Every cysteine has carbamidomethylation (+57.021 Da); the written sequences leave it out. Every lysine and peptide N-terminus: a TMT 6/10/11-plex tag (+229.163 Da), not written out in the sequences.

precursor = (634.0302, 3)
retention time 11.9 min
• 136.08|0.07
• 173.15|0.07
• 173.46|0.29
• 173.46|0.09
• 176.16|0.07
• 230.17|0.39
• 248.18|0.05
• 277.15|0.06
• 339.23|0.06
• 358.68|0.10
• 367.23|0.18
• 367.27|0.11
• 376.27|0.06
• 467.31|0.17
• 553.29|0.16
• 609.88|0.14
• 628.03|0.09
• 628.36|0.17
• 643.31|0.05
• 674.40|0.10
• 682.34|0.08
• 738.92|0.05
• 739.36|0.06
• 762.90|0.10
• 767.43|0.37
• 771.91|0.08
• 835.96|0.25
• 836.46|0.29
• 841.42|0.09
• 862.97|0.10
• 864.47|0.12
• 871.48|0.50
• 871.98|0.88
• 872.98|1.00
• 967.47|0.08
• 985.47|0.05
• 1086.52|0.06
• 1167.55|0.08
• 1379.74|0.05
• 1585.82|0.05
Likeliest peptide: HGEEGVEAEKK
Est. probability: 99%
Modified residues: only the fixed ones
Formula: C74[13C]12H141N18[15N]3O26
Mass error: +0.9 ppm
Backbone bonds with an ion: 8 of 10
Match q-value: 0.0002
From protein: Damage-control phosphatase ARMT1 (ARMT1, Q9H993)
Taxon: Homo sapiens
Stretches of unproven order: V6-E7, A8-E9
Fragment annotation:
  230.17 cleaved tag
  277.15 b3++
  339.23 a1
  367.23 b1
  367.27 y2++
  376.27 y1
  467.31 y4++
  553.29 b3
  609.88 y7++
  628.03 p-H2O+++
  628.36 p-NH3+++
  674.40 y8++
  682.34 b4
  738.92 y9++
  739.36 b5
  762.90 b10++
  767.43 y10++
  967.47 b7
  1167.55 b9

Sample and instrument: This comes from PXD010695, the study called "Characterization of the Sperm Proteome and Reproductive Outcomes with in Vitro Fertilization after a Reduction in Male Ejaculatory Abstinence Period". The sample derives from Homo sapiens. Sample details: material: sperm from semen; clinical group: normal. Cleaved with trypsin. The spectra come from Orbitrap Fusion, and fragmentation was by HCD.